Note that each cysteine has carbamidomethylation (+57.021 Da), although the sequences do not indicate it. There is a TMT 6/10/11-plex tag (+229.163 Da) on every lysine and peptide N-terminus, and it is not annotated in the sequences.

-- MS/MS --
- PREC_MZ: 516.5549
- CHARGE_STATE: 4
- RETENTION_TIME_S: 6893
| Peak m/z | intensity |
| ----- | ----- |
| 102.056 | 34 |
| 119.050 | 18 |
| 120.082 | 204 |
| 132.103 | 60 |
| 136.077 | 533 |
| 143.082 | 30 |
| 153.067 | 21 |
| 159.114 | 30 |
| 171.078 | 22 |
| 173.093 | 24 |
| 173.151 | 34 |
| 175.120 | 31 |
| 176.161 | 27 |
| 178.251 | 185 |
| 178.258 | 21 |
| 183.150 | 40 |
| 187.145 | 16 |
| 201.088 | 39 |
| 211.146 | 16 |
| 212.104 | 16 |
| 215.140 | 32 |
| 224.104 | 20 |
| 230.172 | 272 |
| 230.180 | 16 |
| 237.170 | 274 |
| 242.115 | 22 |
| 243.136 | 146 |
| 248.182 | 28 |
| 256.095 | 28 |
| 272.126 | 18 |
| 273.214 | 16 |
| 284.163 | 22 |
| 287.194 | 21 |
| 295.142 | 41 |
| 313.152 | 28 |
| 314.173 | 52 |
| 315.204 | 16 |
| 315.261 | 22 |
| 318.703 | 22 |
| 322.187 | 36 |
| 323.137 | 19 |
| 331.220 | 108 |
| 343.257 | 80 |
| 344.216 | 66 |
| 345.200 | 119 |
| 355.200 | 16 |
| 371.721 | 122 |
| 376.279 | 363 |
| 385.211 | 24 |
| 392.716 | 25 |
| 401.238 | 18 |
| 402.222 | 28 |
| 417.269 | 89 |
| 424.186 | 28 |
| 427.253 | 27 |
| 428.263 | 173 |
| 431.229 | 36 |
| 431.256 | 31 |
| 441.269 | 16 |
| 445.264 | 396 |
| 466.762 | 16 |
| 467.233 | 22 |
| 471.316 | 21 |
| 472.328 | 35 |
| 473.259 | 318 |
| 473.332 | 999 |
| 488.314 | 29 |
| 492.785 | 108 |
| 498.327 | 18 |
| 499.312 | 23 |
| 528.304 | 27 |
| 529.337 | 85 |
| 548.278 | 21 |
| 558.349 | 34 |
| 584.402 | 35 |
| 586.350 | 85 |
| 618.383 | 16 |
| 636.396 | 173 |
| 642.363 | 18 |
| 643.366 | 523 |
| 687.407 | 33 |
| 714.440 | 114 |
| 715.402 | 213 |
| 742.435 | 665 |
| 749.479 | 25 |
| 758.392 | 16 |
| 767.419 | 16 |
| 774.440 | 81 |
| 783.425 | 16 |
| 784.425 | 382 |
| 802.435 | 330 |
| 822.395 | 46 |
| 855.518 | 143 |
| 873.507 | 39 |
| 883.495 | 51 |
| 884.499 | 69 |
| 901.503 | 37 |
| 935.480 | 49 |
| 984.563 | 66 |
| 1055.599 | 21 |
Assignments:
  376.279 y1 +K
  473.332 y2 +P
  237.170 y2 2+
  636.396 y3 +Y
  318.703 y3 2+
  749.479 y4 +I
  345.200 b1 +N(deam)
  402.222 b2 +G
  473.259 b3 +A
  643.366 b5 +LG
  742.435 b6 +V
  855.518 b7 +I
  984.563 b8 +E
  1055.599 b9 +A
  618.383 y3-H2O
  445.264 a3
  714.440 a6
  143.082 internal AA
  173.093 internal EA-CO
  187.145 internal TI-CO
  201.088 internal EA
  215.140 internal TI
  243.136 internal IE
  272.126 internal EAA
  314.173 internal IEA
  385.211 internal IEAA
  102.056 immonium E
  136.077 immonium Y
  230.172 whole tag
What it could be:
  N(deam)GALGVIEAASTIYPK (very high)
Modifications: deamidation on N1; Chemical formula: C88[13C]8H157N19[15N]2O28; Precursor error: +9.1 ppm; Cleavages seen: 12 of 15; Protein's organism: Desulfitobacterium hafniense; Neutral mass: 2062.190 Da

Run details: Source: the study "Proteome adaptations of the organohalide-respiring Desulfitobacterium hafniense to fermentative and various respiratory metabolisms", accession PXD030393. This one is from Desulfitobacterium hafniense DCB-2. Sample conditions: strain: DCB-2; material: cells; extract: OFF-Gel peptide fraction; fraction: 01. The protease used was trypsin. The fragmentation method was HCD, and the measurements were made on Orbitrap Fusion Lumos.